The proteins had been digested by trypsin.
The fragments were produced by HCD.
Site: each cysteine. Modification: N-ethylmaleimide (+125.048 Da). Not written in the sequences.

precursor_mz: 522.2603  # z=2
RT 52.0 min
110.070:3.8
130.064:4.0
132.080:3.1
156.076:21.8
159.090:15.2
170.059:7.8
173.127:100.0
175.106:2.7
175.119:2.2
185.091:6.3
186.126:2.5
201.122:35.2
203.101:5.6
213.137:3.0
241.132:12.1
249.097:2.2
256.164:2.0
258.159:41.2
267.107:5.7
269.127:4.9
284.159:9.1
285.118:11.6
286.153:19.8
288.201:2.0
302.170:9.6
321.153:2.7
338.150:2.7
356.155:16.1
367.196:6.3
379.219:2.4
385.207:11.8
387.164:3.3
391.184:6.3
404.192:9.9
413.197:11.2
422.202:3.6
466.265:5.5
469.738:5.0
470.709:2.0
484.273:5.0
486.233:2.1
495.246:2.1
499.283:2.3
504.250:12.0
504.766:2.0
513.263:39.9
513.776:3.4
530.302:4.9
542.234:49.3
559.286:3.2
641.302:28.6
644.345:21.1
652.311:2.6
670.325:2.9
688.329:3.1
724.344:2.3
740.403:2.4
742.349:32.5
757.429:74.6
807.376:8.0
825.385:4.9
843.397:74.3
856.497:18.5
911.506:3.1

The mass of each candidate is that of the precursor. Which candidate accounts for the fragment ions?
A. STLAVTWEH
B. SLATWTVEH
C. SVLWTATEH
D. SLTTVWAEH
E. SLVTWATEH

Choice D (SLTTVWAEH). Count of matched b and y ions: 4 for A, 6 for B, 2 for C, 11 for D and 5 for E.

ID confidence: high, 99%
Assigned peaks:
- 173.127: a2
- 843.397: y7
- 542.234: y4
- 258.159: internal VW-CO
- 201.122: b2
- 742.349: y6
- 641.302: y5
- 156.076: y1
- 286.153: internal VW
- 356.155: y3
- 159.090: imm(W)
- 385.207: b4-H2O
- 285.118: y2
- 413.197: y7-H2O++
- 302.170: b3
- 284.159: b3-H2O
- 185.091: internal TT-H2O
- 267.107: y2-H2O
- 203.101: internal TT
- 484.273: b5-H2O
- 469.738: y8-H2O++
- 825.385: y7-H2O
- 110.070: imm(H)
- 422.202: y7++
- 387.164: internal WAE
- 321.153: y5++
- 175.106: internal TT-CO
- 724.344: y6-H2O
- 486.233: internal VWAE